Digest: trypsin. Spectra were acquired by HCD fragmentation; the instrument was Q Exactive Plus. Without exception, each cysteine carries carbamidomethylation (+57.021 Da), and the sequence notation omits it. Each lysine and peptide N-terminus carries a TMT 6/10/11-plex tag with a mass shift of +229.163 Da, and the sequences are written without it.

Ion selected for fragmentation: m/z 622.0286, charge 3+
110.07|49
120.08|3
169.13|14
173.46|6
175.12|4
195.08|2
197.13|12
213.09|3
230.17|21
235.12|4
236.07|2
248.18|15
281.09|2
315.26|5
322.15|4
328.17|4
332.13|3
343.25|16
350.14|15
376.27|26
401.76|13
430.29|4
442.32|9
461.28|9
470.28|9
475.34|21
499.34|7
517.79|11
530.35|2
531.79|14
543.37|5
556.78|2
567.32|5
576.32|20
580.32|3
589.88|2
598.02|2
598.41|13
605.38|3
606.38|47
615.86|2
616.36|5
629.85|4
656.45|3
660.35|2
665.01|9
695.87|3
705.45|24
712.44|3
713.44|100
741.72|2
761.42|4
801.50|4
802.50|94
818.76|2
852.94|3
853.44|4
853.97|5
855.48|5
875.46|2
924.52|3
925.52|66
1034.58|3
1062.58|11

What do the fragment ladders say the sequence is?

Precursor (3+) at m/z 622.0286: neutral mass 1863.064 Da.

y ions: C-terminus first, starting mass water plus a proton (19.018):
y1 376.27: +357.25 = K(+229.16)
y2 475.34: +99.07 = V
y3 606.38: +131.04 = M
y4 705.45: +99.07 = V
y5 802.50: +97.05 = P
Remainder from the last y ion to MH+: 1061.57 = a stretch that the mass alone does not identify

Take a proton (1.007) as the start and read the b series from the N-terminus:
b1 343.25: +342.24 = L/I with the terminal +229.16
b2 442.32: +99.07 = V
b3 499.34: +57.02 = G
b4 598.41: +99.07 = V
b5 713.44: +115.03 = D
b7 925.52: +212.08 = maybe D + P; order not shown
b8 1062.58: +137.06 = H

Sequence with mass gaps: LVGVD(212.08 Da)HPVMVK. Each L may be isoleucine.

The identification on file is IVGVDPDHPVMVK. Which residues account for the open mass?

212.08 Da is PD, whose residues add up to 212.080.
Calculated mass 1863.069 Da; observed 1863.064 Da.

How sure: near certain
Fragment matches: immonium H 110.07, internal PV-28 169.13, internal PV 197.13, internal DP 213.09, tag ion 230.17, internal HP 235.12, a1 315.26, internal PVM 328.17, b1 343.25, internal PDH 350.14, y1 376.27, y5^2 401.76, b2 442.32, y6^2 470.28, y2 475.34, b3 499.34, b8^2 531.79, y8-18^2 567.32, y8^2 576.32, b9^2 580.32, b4 598.41, y3 606.38, b10^2 629.85, y4 705.45, b5 713.44, y12^2 761.42, y5 802.50, b7 925.52, a8 1034.58, b8 1062.58